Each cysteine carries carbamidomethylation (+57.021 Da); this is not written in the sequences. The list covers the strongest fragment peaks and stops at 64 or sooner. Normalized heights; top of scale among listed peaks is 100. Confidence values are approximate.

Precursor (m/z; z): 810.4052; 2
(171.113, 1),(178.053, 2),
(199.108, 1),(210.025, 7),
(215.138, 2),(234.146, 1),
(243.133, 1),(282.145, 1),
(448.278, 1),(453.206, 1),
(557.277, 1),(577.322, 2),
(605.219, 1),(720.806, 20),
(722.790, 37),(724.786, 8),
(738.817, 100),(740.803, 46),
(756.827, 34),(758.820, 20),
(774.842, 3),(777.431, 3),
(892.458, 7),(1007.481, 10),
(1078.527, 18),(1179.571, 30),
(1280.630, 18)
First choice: LEPTTADDSLELTSK (high, 99%)
Mass error: +1.3 ppm
Share of listed intensity explained: 25%
Bond coverage: 10 of 14
Source protein: Uncharacterized protein (CHLRE_13g581600v5, A8HTX7)
Protein positions: 67-81
Taxon: Chlamydomonas reinhardtii
Neutral mass: 1618.796 Da
Stretches of unproven order: L1-E2, S9-L10, L12-T13, S14-K15
What each peak is:
(171.113, 1) "?",(178.053, 2) "?",
(199.108, 1) "?",(210.025, 7) "?",
(215.138, 2) "a_2",(234.146, 1) "y_2",
(243.133, 1) "b_2",(282.145, 1) "?",
(448.278, 1) "y_4",(453.206, 1) "?",
(557.277, 1) "?",(577.322, 2) "y_5",
(605.219, 1) "?",(720.806, 20) "?",
(722.790, 37) "?",(724.786, 8) "?",
(738.817, 100) "?",(740.803, 46) "?",
(756.827, 34) "?",(758.820, 20) "?",
(774.842, 3) "?",(777.431, 3) "y_7",
(892.458, 7) "y_8",(1007.481, 10) "y_9",
(1078.527, 18) "y_10",(1179.571, 30) "y_11",
(1280.630, 18) "y_12"

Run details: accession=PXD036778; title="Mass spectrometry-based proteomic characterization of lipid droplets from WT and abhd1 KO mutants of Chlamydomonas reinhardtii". The sample analysed here came from Chlamydomonas reinhardtii. Experimental condition: material: isolated lipid droplets; treatment: nitrogen starvation; genotype: wild type. The proteins were cleaved with trypsin. What were the spectra measured on? Q Exactive HF.